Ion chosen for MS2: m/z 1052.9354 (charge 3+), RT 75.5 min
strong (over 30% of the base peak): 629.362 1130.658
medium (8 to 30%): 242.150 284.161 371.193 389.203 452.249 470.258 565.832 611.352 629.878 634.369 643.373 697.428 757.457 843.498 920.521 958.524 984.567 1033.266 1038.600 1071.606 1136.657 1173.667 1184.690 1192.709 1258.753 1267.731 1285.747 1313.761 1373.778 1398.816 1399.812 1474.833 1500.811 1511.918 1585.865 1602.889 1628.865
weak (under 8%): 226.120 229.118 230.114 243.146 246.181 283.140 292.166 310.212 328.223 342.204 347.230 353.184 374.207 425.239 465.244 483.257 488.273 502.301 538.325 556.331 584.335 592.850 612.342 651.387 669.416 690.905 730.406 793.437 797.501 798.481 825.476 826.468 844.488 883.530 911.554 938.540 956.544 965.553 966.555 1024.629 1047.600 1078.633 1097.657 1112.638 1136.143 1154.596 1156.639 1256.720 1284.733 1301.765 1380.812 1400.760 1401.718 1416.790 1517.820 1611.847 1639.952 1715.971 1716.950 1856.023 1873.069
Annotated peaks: 1130.658 y10 | 629.362 y6 | 634.369 b12-H2O 2+ | 284.161 b3-H2O | 920.521 y8 | 371.193 b4-H2O | 1184.690 b11 | 757.457 y7 | 1071.606 b10 | 565.832 y10 2+ | 958.524 b9 | 643.373 b12 2+ | 1285.747 b12 | 1399.812 b13 13C | 1398.816 b13 | 843.498 b8 | 1267.731 b12-H2O | 389.203 b4 | 1500.811 y13-NH3 | 1511.918 b14 | 470.258 b5-H2O | 1628.865 y14-NH3 | 611.352 y6-H2O | 452.249 y8-NH3 2+ | 242.150 int IQ | 1856.023 b17 | 243.146 int NK | 1517.820 y13 | 1380.812 b13-H2O | 1301.765 y11 | 347.230 y3 | 651.387 y11 2+ | 730.406 b7 | 1416.790 y12 | 584.335 b11-NH3 2+ | 374.207 int PIY | 502.301 int PIYK | 246.181 y2 | 342.204 int IDL | 229.118 int ID | 483.257 int PGQTV | 690.905 b13-H2O 2+ | 283.140 int PGQ | 592.850 b11 2+ | 612.342 y6-NH3 | 1112.638 y10-H2O | 328.223 int LIT | 825.476 b8-H2O | 488.273 b5 | 310.212 int LIT-H2O | 1639.952 b15 | 230.114 int QT | 292.166 int YK | 826.468 b8-NH3 | 1284.733 y11-NH3
First choice: TTVSVNKIDLITLIQTDK[Carbamyl]PIYKPGQTVK
Confidence in the match: 80%
Neutral mass: 3155.784 Da

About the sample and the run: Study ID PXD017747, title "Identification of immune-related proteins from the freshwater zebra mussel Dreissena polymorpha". Sample origin: Dreissena polymorpha. The proteins had been digested by trypsin. The experiment used Q Exactive HF as its mass spectrometer.